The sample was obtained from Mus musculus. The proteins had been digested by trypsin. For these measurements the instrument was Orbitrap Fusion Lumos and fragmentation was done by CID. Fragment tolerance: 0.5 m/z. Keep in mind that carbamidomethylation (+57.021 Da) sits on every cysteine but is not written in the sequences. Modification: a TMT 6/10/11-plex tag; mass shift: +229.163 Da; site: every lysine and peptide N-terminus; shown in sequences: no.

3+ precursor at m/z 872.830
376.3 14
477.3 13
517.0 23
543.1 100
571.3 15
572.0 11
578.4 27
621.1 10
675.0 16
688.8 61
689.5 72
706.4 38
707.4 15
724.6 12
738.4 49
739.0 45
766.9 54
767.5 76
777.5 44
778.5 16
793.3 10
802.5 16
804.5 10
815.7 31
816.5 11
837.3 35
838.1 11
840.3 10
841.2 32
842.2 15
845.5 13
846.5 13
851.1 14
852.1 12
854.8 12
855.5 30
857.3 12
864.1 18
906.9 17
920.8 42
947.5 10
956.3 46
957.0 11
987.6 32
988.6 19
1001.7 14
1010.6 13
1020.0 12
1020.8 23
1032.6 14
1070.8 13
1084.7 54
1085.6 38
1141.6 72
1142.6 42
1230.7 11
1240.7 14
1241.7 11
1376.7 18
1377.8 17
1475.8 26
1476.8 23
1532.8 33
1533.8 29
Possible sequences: {"RTAVFVEGTGEVGPPLAQTTK": "99%"}
Formula: C111[13C]8H196N28[15N]2O35 | Calculated mass: 2615.4688 Da | Bond coverage: 12 of 20 | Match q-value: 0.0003 | Source protein: BBSome complex member BBS1 (Bbs1, Q3V3N7) | Organism: Mus musculus | Observed mass: 2615.468 Da
Assigned peaks:
376.3 14 y1
477.3 13 y2
517.0 23 b7++
543.1 100 y8++
571.3 15 y9++
572.0 11 ?
578.4 27 y3
621.1 10 y10++
675.0 16 ?
688.8 61 b11++
689.5 72 ?
706.4 38 y4
707.4 15 y4 isotope
724.6 12 ?
738.4 49 b12++
739.0 45 ?
766.9 54 b13++
767.5 76 ?
777.5 44 y5
778.5 16 y5 isotope
793.3 10 y14++
802.5 16 ?
804.5 10 b5
815.7 31 b14++
816.5 11 ?
837.3 35 ?
838.1 11 ?
840.3 10 ?
841.2 32 ?
842.2 15 ?
845.5 13 ?
846.5 13 ?
851.1 14 ?
852.1 12 ?
854.8 12 ?
855.5 30 ?
857.3 12 ?
864.1 18 b15++
906.9 17 y16++
920.8 42 b16++
947.5 10 b17-NH3++ or b17-H2O++
956.3 46 b17++
957.0 11 ?
987.6 32 y7
988.6 19 y7 isotope
1001.7 14 ?
1010.6 13 ?
1020.0 12 b18++
1020.8 23 ?
1032.6 14 b7
1070.8 13 b19++
1084.7 54 y8
1085.6 38 y8 isotope
1141.6 72 y9
1142.6 42 y9 isotope
1230.7 11 b10-NH3
1240.7 14 y10
1241.7 11 y10 isotope
1376.7 18 b11
1377.8 17 b11 isotope
1475.8 26 b12
1476.8 23 b12 isotope
1532.8 33 b13
1533.8 29 b13 isotope